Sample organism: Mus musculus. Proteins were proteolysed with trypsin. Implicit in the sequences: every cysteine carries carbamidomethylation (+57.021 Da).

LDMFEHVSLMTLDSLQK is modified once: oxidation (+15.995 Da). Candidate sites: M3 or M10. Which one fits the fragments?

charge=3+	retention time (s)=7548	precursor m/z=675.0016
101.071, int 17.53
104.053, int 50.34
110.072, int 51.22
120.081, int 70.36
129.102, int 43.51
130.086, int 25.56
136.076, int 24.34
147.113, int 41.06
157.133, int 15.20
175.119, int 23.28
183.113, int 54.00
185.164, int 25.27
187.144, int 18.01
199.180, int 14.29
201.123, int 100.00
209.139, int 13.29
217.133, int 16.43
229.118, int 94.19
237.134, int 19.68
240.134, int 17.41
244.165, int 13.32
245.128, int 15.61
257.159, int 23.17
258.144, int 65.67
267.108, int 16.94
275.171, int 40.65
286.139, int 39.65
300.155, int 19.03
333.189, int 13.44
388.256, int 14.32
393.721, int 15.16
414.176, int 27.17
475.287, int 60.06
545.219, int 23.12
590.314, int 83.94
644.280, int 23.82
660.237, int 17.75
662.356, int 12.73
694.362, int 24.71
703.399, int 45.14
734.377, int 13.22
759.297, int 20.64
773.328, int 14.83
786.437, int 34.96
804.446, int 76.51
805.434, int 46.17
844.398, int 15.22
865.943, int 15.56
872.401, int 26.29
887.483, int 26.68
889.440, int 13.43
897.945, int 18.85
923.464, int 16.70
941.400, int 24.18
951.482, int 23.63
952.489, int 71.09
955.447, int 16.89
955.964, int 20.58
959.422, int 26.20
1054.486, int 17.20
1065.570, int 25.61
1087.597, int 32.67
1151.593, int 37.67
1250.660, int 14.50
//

The modification sits at M10, so the peptide is LDMFEHVSLM[Oxidation]TLDSLQK. There is a fit between b7 at 872.401, b8 at 959.422 and y10 at 1151.593 and M10, and none between b7 at 872.401, b8 at 959.422 and y10 at 1151.593 and M3.

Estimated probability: 99%
Explained peaks: 101.071 = imm(Q) | 104.053 = imm(M) | 110.072 = imm(H) | 120.081 = imm(F) | 129.102 = y1-H2O | 130.086 = y1-NH3 | 147.113 = y1 | 201.123 = a2 | 209.139 = int. HV-CO | 229.118 = b2 | 237.134 = int. HV | 257.159 = y2-H2O | 258.144 = y2-NH3 | 267.108 = int. EH | 275.171 = y2 | 388.256 = y3 | 393.721 = y7-H2O²⁺ | 414.176 = int. FEH | 475.287 = y4 | 545.219 = int. MFEH | 590.314 = y5 | 694.362 = y12²⁺ | 703.399 = y6 | 773.328 = b6 | 786.437 = y7-H2O | 804.446 = y7 | 844.398 = a7 | 865.943 = y15-CH4SO²⁺ | 872.401 = b7 | 887.483 = y8-CH4SO | 897.945 = y15²⁺ | 951.482 = y8 | 955.447 = y16²⁺ | 959.422 = b8 | 1087.597 = y10-CH4SO | 1151.593 = y10 | 1250.660 = y11